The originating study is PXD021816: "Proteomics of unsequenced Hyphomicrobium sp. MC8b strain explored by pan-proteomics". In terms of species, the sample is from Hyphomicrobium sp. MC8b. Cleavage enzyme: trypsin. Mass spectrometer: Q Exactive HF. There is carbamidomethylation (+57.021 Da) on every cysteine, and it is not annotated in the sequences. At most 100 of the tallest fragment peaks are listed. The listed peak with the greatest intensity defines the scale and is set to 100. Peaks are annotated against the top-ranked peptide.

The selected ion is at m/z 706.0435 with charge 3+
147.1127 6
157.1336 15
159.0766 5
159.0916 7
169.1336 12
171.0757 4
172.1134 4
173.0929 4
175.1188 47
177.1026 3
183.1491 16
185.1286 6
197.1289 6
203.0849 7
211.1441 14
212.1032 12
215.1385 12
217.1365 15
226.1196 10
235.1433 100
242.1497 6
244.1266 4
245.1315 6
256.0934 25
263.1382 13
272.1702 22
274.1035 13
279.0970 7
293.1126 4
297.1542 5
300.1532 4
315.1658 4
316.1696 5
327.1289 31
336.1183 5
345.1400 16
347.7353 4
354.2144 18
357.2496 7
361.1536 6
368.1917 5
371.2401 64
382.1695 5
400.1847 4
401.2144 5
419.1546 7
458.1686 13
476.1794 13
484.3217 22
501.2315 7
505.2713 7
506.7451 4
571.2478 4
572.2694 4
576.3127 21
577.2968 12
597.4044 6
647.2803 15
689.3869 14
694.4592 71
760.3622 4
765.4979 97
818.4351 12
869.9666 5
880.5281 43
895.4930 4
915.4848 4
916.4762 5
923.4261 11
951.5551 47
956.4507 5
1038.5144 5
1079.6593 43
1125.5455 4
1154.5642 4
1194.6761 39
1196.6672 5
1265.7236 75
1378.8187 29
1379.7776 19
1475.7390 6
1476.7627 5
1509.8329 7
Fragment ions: no ion series assigned
Candidates: no peptide assigned